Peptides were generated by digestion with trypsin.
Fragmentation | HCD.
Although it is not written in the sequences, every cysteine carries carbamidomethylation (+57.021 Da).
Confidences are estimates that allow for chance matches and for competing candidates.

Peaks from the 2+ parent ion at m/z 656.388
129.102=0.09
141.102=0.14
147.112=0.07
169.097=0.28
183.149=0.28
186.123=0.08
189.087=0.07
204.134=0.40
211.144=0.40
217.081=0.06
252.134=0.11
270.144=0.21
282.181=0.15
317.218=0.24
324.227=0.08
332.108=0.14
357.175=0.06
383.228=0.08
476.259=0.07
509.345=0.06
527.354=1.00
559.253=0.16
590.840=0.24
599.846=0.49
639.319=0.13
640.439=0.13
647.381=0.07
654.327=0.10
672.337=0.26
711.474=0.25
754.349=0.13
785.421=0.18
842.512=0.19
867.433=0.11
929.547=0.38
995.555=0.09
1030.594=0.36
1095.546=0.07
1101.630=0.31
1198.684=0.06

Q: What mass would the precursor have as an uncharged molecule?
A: Take the m/z, subtract 1.00728, multiply what remains by 2, and you get 1310.761 Da.

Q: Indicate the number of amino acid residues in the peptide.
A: 13 residues.

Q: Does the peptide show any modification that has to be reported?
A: No, none.

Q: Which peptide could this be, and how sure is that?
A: {"LPATSMAIPLIGK": 0.99}

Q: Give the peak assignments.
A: 527.354 (y5), 599.846 (y12^2), 204.134 (y2), 211.144 (b2), 929.547 (y9), 1030.594 (y10), 1101.630 (y11), 169.097 (internal PA), 183.149 (a2), 672.337 (b7), 711.474 (y7), 317.218 (y3), 590.840 (y12-18^2), 270.144 (internal PAT), 842.512 (y8), 785.421 (b8), 559.253 (internal PATSMA), 282.181 (b3), 141.102 (internal PA-28), 640.439 (y6), 252.134 (internal PAT-18), 654.327 (b7-18), 995.555 (b10), 129.102 (y1-18), 324.227 (internal IPL), 383.228 (b4), 186.123 (y2-18), 647.381 (precursor-18^2), 189.087 (internal TS), 147.112 (y1), 1198.684 (y12), 357.175 (internal PATS)

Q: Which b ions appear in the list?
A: b2, b3, b4, b7, b8 and b10.

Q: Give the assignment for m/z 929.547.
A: The signal at m/z 929.547 corresponds to y9, namely the last 9 residues (SMAIPLIGK), charge 1+.

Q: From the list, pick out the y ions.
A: y1, y2, y3, y5, y6, y7, y8, y9, y10, y11 and y12.